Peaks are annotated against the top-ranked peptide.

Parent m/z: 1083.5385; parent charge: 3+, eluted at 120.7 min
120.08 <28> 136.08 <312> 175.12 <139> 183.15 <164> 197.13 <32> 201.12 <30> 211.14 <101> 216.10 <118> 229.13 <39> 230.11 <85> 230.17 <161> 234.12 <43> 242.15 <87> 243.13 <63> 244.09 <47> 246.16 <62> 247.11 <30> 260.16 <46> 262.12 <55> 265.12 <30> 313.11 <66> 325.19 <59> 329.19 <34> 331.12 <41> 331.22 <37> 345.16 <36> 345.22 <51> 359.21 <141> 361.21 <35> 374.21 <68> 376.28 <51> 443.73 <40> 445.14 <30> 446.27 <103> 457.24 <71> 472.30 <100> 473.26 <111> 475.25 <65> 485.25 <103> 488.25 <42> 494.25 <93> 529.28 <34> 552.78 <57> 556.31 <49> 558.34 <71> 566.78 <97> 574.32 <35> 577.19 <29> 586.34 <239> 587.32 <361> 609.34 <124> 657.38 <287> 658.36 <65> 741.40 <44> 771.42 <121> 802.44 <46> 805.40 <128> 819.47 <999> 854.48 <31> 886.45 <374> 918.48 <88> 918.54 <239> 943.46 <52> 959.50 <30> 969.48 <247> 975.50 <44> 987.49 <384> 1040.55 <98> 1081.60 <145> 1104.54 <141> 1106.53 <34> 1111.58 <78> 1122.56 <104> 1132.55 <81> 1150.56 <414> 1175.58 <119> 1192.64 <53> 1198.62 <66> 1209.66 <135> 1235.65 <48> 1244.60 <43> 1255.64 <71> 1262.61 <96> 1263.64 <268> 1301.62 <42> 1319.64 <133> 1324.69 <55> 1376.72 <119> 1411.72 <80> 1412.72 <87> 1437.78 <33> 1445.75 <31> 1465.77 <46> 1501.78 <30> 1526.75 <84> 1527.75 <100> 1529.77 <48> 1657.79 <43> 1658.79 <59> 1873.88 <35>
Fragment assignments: y7+ 819.47; b8+ 1150.56; b7+ 987.49; b6+ 886.45; imm(Y) 136.08; b4+ 657.38; b9+ 1263.64; b7-H2O+ 969.48; b3+ 586.34; y8+ 918.54; PI-CO internal 183.15; tag ion 230.17; y9+ 1081.60; b1+ 359.21; y1+ 175.12; y10+ 1209.66; y5+ 609.34; b5+ 771.42; b10+ 1376.72; SQ internal 216.10; b2+ 473.26; y19-H2O++ 1122.56; y4+ 446.27; PI internal 211.14; y13+ M+1 1527.75; y12+ M+1 1412.72; y13+ 1526.75; b8-H2O+ 1132.55; y12+ 1411.72; a3+ 558.34; PIY internal 374.21; NDT-H2O internal 313.11; PIYT internal 475.25; y2+ 246.16; y14+ M+1 1658.79; y11+ 1324.69; y10-NH3+ 1192.64; y3+ 345.22; a9+ 1235.65; DQ internal 244.09; y7-NH3+ 802.44; y14+ 1657.79; NDT internal 331.12; y2-NH3+ 229.13; a1+ 331.22; PIYTV internal 574.32; VP internal 197.13; b11-H2O+ 1445.75; TY internal 265.12; a7+ 959.50; TY-H2O internal 247.11; LS internal 201.12
Assignment: (tmt)-ENLANDTYLLSQMDSDQYVPIYTVAR
Match probability: 0.99
Formula: C140[13C]4H223N34[15N]O48S; Source protein: La-related protein Larp4B (Larp4B, Q9I7T7); Location: 283-308; Taxon: Drosophila melanogaster; Stretches of unproven order: S11-Q12, P20-I21

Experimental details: Taxonomy: Drosophila melanogaster. Sample conditions: run type: fraction series; strain: w1118; material: thorax (skeletal muscle), male; mixed conditions: age 1 week and 8 weeks; fraction: 14. Protein digestion was performed with trypsin. These are HCD spectra acquired on Orbitrap Fusion.